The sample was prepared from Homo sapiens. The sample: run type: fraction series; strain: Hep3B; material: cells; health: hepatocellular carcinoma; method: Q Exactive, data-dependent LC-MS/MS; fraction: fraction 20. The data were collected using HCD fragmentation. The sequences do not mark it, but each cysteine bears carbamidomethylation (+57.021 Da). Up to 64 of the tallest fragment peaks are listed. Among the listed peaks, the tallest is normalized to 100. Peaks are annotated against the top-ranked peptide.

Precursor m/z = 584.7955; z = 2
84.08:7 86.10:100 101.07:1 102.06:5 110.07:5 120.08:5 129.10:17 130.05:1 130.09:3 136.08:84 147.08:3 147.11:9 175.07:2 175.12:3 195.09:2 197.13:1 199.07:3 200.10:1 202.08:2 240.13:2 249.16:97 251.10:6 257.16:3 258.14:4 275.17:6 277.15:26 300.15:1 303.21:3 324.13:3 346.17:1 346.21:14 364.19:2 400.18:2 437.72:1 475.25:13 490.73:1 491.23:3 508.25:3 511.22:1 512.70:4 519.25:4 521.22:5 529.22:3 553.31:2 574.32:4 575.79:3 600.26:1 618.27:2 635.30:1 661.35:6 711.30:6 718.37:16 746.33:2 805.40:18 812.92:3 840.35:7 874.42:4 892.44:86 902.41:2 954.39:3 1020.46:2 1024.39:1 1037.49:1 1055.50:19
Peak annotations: K-NH3 immonium at 84.08 | L/I immonium at 86.10 | Q immonium at 101.07 | E immonium at 102.06 | y1-H2O at 129.10 | y1-NH3 at 130.09 | Y immonium at 136.08 | SS-CO internal at 147.08 | y1 at 147.11 | SS internal at 175.07 | AQ internal at 200.10 | a2 at 249.16 | YS internal at 251.10 | y2-H2O at 257.16 | y2-NH3 at 258.14 | y2 at 275.17 | b2 at 277.15 | VEA internal at 300.15 | b3-H2O at 346.17 | y3 at 346.21 | b3 at 364.19 | y9-H2O^2 at 437.72 | y4 at 475.25 | y10-H2O^2 at 519.25 | y5 at 574.32 | parent-H2O^2 at 575.79 | y6 at 661.35 | y7 at 718.37 | y8 at 805.40 | y9-H2O at 874.42 | y9 at 892.44 | y10-H2O at 1037.49 | y10 at 1055.50
Putative IDs:
#1 IYSSGSVEAQK - very strong
Mods: none
Chemical formula: C50H81N13O19
Calculated monoisotopic mass: 1167.5772 Da
Mass error: -0.6 ppm
Share of listed intensity explained: 87%
Observed mass: 1167.576 Da
Order not fixed by the main ion series: none